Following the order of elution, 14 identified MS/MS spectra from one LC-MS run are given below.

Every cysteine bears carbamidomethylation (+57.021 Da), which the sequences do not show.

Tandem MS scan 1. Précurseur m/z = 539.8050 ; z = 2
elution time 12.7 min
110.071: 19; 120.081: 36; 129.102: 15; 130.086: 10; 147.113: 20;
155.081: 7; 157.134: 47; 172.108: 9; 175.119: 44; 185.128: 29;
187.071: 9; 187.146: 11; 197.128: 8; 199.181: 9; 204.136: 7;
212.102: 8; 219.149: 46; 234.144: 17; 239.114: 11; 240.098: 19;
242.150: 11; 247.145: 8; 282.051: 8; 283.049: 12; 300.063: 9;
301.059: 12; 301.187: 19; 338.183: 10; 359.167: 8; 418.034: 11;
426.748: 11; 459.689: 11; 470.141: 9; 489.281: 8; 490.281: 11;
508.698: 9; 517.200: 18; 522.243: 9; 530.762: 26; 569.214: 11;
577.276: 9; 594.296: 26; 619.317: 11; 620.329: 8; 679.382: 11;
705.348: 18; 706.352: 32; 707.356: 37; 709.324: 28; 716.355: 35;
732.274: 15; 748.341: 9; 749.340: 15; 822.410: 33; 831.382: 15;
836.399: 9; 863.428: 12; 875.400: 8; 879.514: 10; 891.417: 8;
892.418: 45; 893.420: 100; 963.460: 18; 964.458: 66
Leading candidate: QASLLQHPGK
Probability correct: 90%
Alternatives: none close
Matched peaks: {"110.07": "H immonium", "129.10": "y1-H2O", "130.09": "y1-NH3", "147.11": "y1", "172.11": "a2", "204.14": "y2", "301.19": "y3", "679.38": "y6", "879.51": "y8"}

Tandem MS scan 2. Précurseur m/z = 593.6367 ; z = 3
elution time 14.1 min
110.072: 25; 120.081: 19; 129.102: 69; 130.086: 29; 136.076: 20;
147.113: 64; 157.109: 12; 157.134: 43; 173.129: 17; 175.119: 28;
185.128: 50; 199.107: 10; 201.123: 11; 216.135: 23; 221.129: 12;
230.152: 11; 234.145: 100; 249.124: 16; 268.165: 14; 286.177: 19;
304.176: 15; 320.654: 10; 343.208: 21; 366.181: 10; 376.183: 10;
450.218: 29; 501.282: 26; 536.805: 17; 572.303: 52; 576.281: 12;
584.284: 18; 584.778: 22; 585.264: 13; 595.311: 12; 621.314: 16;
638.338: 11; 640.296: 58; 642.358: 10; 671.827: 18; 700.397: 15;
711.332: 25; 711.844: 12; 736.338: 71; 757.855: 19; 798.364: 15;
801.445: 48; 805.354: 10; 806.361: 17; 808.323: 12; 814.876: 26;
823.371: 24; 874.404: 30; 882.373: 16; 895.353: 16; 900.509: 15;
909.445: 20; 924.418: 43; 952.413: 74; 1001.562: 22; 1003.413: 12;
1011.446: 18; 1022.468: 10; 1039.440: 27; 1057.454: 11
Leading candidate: KLDPLGQQTCSAHPAR
Probability correct: 90%
Alternatives: none close
Matched peaks: {"110.07": "H immonium", "157.11": "y1-H2O", "175.12": "y1", "304.18": "b6-NH3^2", "343.21": "y3", "450.22": "y8^2", "621.31": "y6-NH3", "638.34": "y6", "711.84": "y13^2", "798.36": "y7", "882.37": "y8-NH3"}

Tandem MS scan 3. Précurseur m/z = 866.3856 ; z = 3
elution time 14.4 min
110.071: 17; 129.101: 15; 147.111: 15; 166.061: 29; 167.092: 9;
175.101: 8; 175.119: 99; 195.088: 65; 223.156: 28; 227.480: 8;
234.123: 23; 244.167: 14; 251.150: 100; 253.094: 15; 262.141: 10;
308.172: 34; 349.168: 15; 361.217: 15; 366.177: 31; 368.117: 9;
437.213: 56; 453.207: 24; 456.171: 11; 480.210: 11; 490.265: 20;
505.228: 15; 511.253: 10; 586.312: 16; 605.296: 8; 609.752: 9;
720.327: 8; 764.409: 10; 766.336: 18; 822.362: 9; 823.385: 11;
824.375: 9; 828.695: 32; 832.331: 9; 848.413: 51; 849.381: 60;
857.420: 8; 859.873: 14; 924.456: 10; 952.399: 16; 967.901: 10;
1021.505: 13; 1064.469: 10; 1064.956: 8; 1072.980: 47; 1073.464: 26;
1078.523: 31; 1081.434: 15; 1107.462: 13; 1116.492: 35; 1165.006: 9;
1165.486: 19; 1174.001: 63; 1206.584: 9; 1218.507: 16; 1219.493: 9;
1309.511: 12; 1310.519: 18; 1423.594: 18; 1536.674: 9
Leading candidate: LHDSPLTDENKEHEADTANMSDK
Probability correct: 99%
Alternatives: none close
Matched peaks: {"110.07": "H immonium", "129.10": "y1-H2O", "147.11": "y1", "223.16": "a2", "251.15": "b2", "262.14": "y2", "349.17": "y3", "366.18": "b3", "453.21": "b4", "480.21": "y4", "609.75": "y11^2", "766.34": "y7", "823.39": "b14^2", "859.87": "y15^2", "952.40": "y9", "967.90": "y17^2", "1064.47": "y19-NH3^2", "1072.98": "y19^2", "1081.43": "y10", "1116.49": "y20^2", "1165.01": "y21-H2O^2", "1165.49": "y21-NH3^2", "1174.00": "y21^2", "1218.51": "y11"}

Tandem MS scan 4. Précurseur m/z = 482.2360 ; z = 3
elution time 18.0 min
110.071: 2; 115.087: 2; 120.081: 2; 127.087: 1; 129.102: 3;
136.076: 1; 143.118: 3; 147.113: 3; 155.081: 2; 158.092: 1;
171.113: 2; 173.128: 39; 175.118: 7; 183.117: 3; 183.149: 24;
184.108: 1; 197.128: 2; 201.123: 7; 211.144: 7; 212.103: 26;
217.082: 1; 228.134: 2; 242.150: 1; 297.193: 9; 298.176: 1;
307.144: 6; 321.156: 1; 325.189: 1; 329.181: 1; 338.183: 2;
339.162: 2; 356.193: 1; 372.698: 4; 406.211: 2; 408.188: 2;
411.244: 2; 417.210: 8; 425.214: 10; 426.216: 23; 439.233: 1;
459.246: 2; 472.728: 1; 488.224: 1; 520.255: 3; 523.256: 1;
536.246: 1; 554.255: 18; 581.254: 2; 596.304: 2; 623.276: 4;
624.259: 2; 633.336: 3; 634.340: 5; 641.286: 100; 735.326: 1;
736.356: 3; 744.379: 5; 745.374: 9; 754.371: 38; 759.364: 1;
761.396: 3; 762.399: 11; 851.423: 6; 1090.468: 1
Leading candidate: AVIADSEYHHFR
Probability correct: 90%
Alternatives: none close
Matched peaks: {"110.07": "H immonium", "120.08": "F immonium", "136.08": "Y immonium", "143.12": "a2", "158.09": "y1-NH3", "171.11": "b2", "175.12": "y1", "459.25": "y3", "488.22": "y7^2", "581.25": "y9^2", "596.30": "y4", "759.36": "y5", "1090.47": "y8"}
Another precursor seems to contribute: TVQLNVCK, 2+, precursor 481.26. Ions: y1 147.11, b2 201.12, y2 307.14, b3 329.18, y3 406.21, y4 520.26, y5 633.34, y6 761.40

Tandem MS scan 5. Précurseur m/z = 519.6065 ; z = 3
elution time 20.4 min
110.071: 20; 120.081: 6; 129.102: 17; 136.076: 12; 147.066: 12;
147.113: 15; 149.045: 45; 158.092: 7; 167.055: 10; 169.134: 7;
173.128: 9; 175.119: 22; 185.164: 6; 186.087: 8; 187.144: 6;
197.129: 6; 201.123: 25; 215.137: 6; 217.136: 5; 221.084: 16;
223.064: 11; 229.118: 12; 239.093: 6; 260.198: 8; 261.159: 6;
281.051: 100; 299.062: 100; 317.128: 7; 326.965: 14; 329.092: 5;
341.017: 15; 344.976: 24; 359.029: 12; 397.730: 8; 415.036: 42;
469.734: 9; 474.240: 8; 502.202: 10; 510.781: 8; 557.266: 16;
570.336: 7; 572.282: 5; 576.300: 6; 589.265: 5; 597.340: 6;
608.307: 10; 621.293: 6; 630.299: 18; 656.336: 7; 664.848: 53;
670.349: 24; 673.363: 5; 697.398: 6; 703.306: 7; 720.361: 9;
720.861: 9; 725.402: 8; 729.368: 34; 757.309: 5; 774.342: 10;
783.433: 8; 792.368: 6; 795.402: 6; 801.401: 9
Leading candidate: VELQREEEQLQR
Probability correct: 90%
Alternatives: none close
Matched peaks: {"158.09": "y1-NH3", "175.12": "y1", "201.12": "a2", "229.12": "b2", "608.31": "y9^2", "656.34": "y5-NH3", "664.85": "y10^2", "673.36": "y5", "720.36": "y11-H2O^2", "720.86": "y11-NH3^2", "729.37": "y11^2"}

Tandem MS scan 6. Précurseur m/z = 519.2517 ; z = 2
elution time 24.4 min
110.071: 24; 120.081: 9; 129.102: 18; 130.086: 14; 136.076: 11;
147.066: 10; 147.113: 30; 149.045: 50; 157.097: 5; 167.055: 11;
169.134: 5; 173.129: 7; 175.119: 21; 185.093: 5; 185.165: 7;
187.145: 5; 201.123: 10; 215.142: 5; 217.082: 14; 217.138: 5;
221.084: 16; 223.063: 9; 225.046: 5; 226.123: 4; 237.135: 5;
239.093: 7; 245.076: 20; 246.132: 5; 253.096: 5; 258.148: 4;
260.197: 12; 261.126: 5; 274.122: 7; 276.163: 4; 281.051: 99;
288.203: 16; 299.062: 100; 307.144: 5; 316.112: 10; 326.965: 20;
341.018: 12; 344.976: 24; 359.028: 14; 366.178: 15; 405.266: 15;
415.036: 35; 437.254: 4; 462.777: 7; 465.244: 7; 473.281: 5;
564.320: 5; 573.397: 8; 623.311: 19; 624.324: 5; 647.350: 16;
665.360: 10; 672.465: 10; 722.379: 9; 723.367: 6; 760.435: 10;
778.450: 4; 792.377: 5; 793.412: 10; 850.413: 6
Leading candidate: DEAVYGDLR
Probability correct: 90%
Alternatives: none close
Matched peaks: {"136.08": "Y immonium", "175.12": "y1", "217.08": "a2", "245.08": "b2", "288.20": "y2", "316.11": "b3", "623.31": "y5", "722.38": "y6", "793.41": "y7"}
Another precursor seems to contribute: LDHVVTIIK, 2+, precursor 519.32. Ions: y1 147.11, y2 260.20, b3 366.18, b4 465.24, y5 573.40, b6 665.36, y6 672.47

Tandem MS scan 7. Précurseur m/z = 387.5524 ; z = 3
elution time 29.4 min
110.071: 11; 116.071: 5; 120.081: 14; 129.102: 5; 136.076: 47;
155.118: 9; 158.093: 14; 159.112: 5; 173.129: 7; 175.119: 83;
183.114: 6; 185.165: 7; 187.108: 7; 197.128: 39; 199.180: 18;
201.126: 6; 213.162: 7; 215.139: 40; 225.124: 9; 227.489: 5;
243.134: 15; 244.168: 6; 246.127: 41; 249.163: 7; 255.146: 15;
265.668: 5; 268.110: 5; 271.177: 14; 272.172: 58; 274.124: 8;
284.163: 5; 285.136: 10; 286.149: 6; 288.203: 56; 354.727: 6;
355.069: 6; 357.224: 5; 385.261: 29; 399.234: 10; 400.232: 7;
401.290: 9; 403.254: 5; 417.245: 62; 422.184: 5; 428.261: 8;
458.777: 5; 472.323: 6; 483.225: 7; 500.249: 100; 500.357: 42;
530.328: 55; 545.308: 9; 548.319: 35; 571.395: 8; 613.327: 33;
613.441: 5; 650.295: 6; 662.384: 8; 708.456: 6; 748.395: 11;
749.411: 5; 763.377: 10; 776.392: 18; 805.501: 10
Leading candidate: REVDLYLPR
Probability correct: 99%
Alternatives: none close
Matched peaks: {"136.08": "Y immonium", "158.09": "y1-NH3", "175.12": "y1", "255.15": "y2-NH3", "272.17": "y2", "286.15": "b2", "357.22": "a3", "385.26": "y3", "483.23": "b4-NH3", "500.25": "b4", "548.32": "y4", "613.33": "b5", "748.40": "a6", "776.39": "b6"}

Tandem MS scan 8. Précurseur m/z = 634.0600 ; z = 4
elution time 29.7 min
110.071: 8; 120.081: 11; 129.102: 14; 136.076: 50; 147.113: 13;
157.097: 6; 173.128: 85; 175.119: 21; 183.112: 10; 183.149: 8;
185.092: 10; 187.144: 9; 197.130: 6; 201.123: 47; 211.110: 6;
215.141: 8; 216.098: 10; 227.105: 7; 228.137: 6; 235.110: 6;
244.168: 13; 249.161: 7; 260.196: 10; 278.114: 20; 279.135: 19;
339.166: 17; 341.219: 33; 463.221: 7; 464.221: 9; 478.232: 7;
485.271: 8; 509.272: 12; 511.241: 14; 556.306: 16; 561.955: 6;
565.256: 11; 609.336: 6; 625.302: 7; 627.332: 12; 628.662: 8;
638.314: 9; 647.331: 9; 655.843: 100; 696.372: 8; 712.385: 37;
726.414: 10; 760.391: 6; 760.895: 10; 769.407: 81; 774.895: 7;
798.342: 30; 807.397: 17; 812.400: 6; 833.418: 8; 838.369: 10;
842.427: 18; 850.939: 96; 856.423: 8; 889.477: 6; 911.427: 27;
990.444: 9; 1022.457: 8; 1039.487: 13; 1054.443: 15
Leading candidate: VGEVCHITCKPEYAYGLAGSPPK
Probability correct: 90%
Alternatives: none close
Matched peaks: {"110.07": "H immonium", "129.10": "a2", "136.08": "Y immonium", "147.11": "y1", "157.10": "b2", "244.17": "y2", "341.22": "y3", "485.27": "y5", "556.31": "y6", "726.41": "y8", "889.48": "y9"}

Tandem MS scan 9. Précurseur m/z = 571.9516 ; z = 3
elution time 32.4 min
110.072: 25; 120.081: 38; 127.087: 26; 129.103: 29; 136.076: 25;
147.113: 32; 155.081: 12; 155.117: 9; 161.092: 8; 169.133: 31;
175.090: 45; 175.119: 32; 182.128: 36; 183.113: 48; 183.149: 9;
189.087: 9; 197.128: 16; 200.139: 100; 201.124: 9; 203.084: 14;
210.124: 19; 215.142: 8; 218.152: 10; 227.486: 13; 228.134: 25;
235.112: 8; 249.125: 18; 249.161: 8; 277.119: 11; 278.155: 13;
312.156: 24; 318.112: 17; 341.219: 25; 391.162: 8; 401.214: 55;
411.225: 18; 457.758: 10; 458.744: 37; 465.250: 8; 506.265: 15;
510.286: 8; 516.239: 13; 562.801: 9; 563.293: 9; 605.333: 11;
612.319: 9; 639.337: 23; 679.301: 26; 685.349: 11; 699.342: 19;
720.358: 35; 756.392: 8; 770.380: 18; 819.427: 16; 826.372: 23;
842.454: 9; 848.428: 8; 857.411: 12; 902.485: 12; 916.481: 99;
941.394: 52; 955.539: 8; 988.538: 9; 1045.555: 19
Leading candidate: SKDPSLGATSASFNFGK
Probability correct: 90%
Alternatives: none close
Matched peaks: {"120.08": "F immonium", "129.10": "y1-H2O", "147.11": "y1", "249.13": "b5-H2O^2", "465.25": "y4", "612.32": "y5", "685.35": "b7", "699.34": "y6", "756.39": "b8", "770.38": "y7", "857.41": "y8"}
Another precursor seems to contribute: AMDFYDPER, 2+, precursor 572.24. Ions: y1 175.12, b2 203.08, b3 318.11, y3 401.21, y4 516.24, y5 679.30, y6 826.37, y7 941.39

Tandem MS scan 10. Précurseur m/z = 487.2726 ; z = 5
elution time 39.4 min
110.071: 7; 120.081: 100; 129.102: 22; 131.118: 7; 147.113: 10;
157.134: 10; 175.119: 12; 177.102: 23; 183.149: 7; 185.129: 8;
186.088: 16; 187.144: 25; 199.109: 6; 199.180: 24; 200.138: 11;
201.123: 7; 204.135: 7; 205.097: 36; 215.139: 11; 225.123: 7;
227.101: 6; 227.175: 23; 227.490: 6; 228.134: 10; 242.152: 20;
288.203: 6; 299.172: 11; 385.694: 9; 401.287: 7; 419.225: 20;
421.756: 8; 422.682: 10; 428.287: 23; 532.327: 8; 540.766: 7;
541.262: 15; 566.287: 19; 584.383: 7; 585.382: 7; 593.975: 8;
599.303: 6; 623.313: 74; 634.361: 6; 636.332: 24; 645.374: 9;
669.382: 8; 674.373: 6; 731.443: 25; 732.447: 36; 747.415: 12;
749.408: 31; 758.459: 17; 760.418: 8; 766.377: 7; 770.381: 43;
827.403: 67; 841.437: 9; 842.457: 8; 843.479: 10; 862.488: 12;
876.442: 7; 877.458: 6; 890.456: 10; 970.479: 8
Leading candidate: IANLLKPDKEIVQEGDHMIIR
Probability correct: 90%
Alternatives: none close
Matched peaks: {"110.07": "H immonium", "157.13": "a2", "175.12": "y1", "185.13": "b2", "288.20": "y2", "299.17": "b3", "401.29": "y3", "532.33": "y4", "540.77": "y9-H2O^2", "541.26": "y9-NH3^2", "593.98": "y15^3", "599.30": "y10^2", "669.38": "y5", "674.37": "y17^3", "841.44": "y7", "890.46": "y15^2", "970.48": "y8"}
Another precursor seems to contribute: FGFGFGGTGK, 2+, precursor 487.74. Ions: y1 147.11, y2 204.14, b2 205.10, y5 419.23, y7 623.31, y8 770.38, y9 827.40

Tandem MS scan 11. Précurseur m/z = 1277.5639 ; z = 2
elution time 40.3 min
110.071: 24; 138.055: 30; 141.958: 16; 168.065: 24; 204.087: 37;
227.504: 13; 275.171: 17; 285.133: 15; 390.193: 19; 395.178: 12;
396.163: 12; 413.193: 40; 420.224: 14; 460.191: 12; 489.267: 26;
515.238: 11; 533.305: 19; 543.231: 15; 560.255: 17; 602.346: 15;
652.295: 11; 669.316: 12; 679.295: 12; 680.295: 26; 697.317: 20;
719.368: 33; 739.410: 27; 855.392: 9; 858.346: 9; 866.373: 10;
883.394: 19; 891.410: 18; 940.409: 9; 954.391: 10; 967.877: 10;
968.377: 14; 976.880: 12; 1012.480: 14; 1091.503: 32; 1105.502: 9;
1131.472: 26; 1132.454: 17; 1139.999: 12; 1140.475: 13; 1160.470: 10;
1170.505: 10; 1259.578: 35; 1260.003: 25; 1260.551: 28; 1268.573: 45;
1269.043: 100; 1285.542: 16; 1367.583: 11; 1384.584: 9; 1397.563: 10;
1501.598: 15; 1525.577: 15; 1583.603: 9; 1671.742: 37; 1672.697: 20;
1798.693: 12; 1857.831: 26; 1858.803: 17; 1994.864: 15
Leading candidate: QFHFHWGAVNEWGSEHTVDDR
Probability correct: 90%
Alternatives: none close
Matched peaks: {"110.07": "H immonium", "395.18": "b3-H2O", "396.16": "b3-NH3", "413.19": "b3", "543.23": "b4-NH3", "560.26": "b4", "679.30": "b5-H2O", "680.30": "b5-NH3", "697.32": "b5", "866.37": "b6-NH3", "883.39": "b6", "940.41": "b7", "1131.47": "y19-NH3^2", "1140.00": "y19^2", "1268.57": "parent-H2O^2", "1269.04": "parent-NH3^2", "1671.74": "y15", "1857.83": "y16", "1994.86": "y17"}

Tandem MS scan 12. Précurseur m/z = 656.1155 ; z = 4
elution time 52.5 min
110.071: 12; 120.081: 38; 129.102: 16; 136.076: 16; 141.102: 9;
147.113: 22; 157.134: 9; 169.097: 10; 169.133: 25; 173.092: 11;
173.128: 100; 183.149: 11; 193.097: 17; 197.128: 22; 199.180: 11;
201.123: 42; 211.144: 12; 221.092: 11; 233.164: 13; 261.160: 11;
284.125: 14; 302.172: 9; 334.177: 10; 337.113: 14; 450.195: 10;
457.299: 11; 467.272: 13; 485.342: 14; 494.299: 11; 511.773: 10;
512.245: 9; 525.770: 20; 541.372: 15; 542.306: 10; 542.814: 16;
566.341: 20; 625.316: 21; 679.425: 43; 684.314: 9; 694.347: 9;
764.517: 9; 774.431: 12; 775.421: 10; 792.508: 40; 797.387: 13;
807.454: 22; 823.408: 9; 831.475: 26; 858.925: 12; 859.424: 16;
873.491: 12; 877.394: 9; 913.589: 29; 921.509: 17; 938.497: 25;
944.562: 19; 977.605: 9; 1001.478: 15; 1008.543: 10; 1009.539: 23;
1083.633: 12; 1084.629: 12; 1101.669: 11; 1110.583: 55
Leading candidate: RPNVVLLLADDQDEVLGGMTPLKK
Probability correct: 90%
Alternatives: none close
Matched peaks: {"129.10": "y1-H2O", "147.11": "y1", "467.27": "b4", "485.34": "y4", "566.34": "b5", "679.43": "b6", "764.52": "a7", "792.51": "b7", "823.41": "y15^2", "831.48": "y8", "858.93": "y16^2", "859.42": "y16^2 iso1", "944.56": "y9"}
Another precursor seems to contribute: TVTAMDVVYALK, 2+, precursor 655.85. Ions: b2 201.12, b3 302.17, y4 494.30, y8 938.50, y9 1009.54, y10 1110.58

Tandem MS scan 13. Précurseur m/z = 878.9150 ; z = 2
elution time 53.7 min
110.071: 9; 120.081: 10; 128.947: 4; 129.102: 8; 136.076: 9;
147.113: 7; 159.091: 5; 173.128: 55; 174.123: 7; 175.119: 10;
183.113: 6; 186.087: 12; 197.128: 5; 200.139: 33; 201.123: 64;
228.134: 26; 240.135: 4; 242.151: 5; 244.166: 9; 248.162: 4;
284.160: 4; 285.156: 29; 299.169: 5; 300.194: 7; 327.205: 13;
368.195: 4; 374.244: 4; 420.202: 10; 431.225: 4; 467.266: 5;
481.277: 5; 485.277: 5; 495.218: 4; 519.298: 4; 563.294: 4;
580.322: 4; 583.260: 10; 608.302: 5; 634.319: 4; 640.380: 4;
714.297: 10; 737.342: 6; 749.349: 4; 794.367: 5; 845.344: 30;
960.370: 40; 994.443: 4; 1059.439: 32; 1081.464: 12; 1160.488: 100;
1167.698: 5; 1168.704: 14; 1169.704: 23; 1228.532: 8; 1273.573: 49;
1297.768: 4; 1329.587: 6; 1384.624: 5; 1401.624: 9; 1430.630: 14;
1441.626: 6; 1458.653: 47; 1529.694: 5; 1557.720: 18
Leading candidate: NLVTTFSNMDDMLQK
Probability correct: 99%
Alternatives: none close
Matched peaks: {"120.08": "F immonium", "129.10": "y1-H2O", "147.11": "y1", "200.14": "a2", "228.13": "b2", "327.21": "b3", "519.30": "y4", "634.32": "y5", "749.35": "y6", "994.44": "y8", "1081.46": "y9", "1228.53": "y10", "1329.59": "y11", "1430.63": "y12", "1529.69": "y13"}

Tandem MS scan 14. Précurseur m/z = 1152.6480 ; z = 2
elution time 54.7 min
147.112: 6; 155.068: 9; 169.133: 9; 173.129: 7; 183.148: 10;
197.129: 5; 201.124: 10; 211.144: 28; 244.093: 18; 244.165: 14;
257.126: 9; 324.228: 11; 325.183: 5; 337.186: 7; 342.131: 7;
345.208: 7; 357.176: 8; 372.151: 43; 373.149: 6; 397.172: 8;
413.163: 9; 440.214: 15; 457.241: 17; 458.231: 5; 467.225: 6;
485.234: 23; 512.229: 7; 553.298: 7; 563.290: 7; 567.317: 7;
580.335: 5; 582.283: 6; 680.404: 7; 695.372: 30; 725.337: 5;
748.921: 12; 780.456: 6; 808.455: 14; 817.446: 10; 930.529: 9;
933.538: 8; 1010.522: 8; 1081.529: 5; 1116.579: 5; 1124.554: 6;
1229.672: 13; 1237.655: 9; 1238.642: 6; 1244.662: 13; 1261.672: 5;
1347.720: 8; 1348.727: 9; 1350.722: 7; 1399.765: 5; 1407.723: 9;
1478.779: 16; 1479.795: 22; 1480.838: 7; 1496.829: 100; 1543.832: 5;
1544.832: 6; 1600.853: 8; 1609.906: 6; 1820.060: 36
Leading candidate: GAQDIPLIPGIGEIINTDNIIK
Probability correct: 99%
Alternatives: none close
Matched peaks: {"147.11": "y1", "183.15": "IP-CO internal", "211.14": "IP internal", "244.09": "QD internal", "257.13": "b3", "324.23": "IPL internal", "357.18": "QDI internal", "372.15": "b4", "457.24": "a5", "467.23": "b5-H2O", "485.23": "b5", "567.32": "PGIGEI internal", "582.28": "b6", "695.37": "b7", "748.92": "y14^2", "780.46": "a8", "808.46": "b8", "817.45": "y7", "930.53": "y8", "1229.67": "y11", "1244.66": "b13-NH3", "1261.67": "b13", "1399.77": "y13", "1479.80": "y14-NH3", "1496.83": "y14", "1609.91": "y15", "1820.06": "y17"}

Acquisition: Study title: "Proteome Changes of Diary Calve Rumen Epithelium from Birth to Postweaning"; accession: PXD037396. Derived from Bos taurus. The study follows how the rumen epithelium of dairy calves changes in protein make-up from birth to after weaning. Male Holstein calves were sampled at day 0, 30, 60 and 90 of age, five per age. Their rumen epithelium was profiled by label-free shotgun proteomics. Experimental condition: strain: Holstein; material: rumen epithelium. Enzyme: trypsin. Spectra from Q Exactive HF, fragmentation method HCD.